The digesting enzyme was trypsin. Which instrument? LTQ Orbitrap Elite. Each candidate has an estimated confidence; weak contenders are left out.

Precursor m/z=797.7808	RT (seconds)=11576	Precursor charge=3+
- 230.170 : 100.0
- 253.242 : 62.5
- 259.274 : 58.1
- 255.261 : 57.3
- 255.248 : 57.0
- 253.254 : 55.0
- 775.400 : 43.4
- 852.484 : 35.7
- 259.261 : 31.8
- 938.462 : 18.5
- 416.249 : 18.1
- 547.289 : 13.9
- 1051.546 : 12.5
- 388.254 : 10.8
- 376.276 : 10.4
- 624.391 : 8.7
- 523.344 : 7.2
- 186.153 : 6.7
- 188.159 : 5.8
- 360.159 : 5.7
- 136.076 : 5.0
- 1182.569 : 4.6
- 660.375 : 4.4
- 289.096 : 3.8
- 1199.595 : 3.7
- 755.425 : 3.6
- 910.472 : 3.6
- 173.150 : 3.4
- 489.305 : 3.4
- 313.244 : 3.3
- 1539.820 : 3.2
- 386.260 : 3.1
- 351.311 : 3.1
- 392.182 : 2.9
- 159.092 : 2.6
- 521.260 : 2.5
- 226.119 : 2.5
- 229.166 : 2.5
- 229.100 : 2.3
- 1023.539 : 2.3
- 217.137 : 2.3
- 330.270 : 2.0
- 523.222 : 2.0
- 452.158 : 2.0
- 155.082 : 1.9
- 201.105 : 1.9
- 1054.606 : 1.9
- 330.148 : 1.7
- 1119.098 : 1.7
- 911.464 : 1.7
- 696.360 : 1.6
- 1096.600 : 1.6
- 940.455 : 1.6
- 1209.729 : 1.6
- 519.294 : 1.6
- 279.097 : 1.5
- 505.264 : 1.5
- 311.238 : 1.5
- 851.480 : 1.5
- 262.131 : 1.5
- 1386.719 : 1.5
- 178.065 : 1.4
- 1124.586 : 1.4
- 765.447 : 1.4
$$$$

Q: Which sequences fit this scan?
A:
- [+229.1629]-WMLDYLMK[+229.1629]PMTFK[+229.1629] | 0.99

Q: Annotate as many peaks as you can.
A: imm(Y) at 136.076, imm(W) at 159.092, tag ion at 230.170, int(PMT) at 330.148, int(MLD) at 360.159, y1 at 376.276, a1 at 388.254, int(LDY) at 392.182, b1 at 416.249, int(LDYL) at 505.264, a2 at 519.294, int(MLDY) at 523.222, y2 at 523.344, b2 at 547.289, y3 at 624.391, b3 at 660.375, y4 at 755.425, int(YLMK[+229.1629]) at 765.447, b4 at 775.400, y5 at 852.484, a5 at 910.472, b5 at 938.462, b6 at 1051.546

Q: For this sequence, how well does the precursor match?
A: +1.4 ppm, based on a calculated m/z of 797.7797.

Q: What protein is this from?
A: Vitellogenin (MGAL_10B083961, A0A8B6F3S5), residues 107 to 119.

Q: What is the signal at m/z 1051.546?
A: m/z 1051.546 corresponds to b6, i.e. the first 6 residues (WMLDYL), charge 1+.

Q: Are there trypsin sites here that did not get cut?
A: Count: 0.